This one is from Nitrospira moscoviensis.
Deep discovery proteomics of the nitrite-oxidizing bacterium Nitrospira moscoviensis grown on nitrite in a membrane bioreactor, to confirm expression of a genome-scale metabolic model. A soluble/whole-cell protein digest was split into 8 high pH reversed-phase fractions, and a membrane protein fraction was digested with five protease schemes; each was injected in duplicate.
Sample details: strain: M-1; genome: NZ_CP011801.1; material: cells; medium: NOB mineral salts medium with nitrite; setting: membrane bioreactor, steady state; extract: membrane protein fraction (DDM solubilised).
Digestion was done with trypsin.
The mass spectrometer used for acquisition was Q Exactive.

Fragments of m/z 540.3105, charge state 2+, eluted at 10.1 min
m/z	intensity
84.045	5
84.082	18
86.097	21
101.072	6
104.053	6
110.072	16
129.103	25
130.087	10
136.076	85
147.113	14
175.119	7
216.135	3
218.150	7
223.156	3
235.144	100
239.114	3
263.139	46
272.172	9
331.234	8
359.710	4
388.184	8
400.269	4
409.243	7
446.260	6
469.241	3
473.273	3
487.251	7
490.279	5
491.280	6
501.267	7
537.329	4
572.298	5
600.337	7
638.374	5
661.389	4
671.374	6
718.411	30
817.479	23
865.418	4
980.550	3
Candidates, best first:
  VYVGSKDIAK (99%)
PTMs: none | Theoretical neutral mass: 1078.6023 Da | Matched intensity: 78% | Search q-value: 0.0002 | Source protein: Small ribosomal subunit protein uS8 (rpsH, A0A0K2G9M0) | Organism: Nitrospira moscoviensis | Neutral mass: 1078.606 Da | Residues the ladder does not order: S5-K6
Identified fragments:
84.045	5	unknown
84.082	18	imm. K-NH3
86.097	21	imm. L/I
101.072	6	unknown
104.053	6	unknown
110.072	16	unknown
129.103	25	y1-H2O
130.087	10	y1-NH3
136.076	85	imm. Y
147.113	14	y1
175.119	7	unknown
216.135	3	internal-SK
218.150	7	y2
223.156	3	unknown
235.144	100	a2
239.114	3	unknown
263.139	46	b2
272.172	9	unknown
331.234	8	y3
359.710	4	y7++
388.184	8	internal-GSKD
400.269	4	unknown
409.243	7	y8++
446.260	6	y4
469.241	3	unknown
473.273	3	unknown
487.251	7	unknown
490.279	5	unknown
491.280	6	unknown
501.267	7	unknown
537.329	4	unknown
572.298	5	unknown
600.337	7	unknown
638.374	5	unknown
661.389	4	y6
671.374	6	unknown
718.411	30	y7
817.479	23	y8
865.418	4	unknown
980.550	3	y9